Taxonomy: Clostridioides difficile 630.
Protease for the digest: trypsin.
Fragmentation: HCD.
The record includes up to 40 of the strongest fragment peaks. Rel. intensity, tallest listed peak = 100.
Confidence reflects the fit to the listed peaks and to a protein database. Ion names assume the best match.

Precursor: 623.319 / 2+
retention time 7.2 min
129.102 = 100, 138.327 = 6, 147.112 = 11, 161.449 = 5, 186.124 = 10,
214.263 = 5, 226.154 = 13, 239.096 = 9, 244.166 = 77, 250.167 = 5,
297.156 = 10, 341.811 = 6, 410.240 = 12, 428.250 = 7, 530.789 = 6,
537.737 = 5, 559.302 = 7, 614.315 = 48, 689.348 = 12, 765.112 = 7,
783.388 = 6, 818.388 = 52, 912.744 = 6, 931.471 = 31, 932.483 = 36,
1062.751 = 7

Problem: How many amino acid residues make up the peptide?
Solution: Its length is 11 residues.

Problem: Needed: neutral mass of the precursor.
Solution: A neutral mass of 1244.623 Da follows from (m/z − 1.00728) × 2.

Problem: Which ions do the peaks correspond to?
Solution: 147.112 (y1 +K), 244.166 (y2 +P), 689.348 (y6), 818.388 (y7 +E), 931.471 (y8 +L), 428.250 (b4), 129.102 (y1-H2O), 226.154 (y2-H2O), 297.156 (b3-H2O), 410.240 (b4-H2O), 614.315 (precursor-H2O++), 186.124 (internal-GK)

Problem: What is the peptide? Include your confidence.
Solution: EGKLEEQSTPK (99%)

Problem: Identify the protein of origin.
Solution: Probable membrane transporter protein (CD630_32360, Q17ZY0), residues 30 to 40.

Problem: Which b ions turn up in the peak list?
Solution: b4.

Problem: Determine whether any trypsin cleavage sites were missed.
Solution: 1, C-terminal to K3.

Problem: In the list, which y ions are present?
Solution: y1, y2, y6, y7 and y8.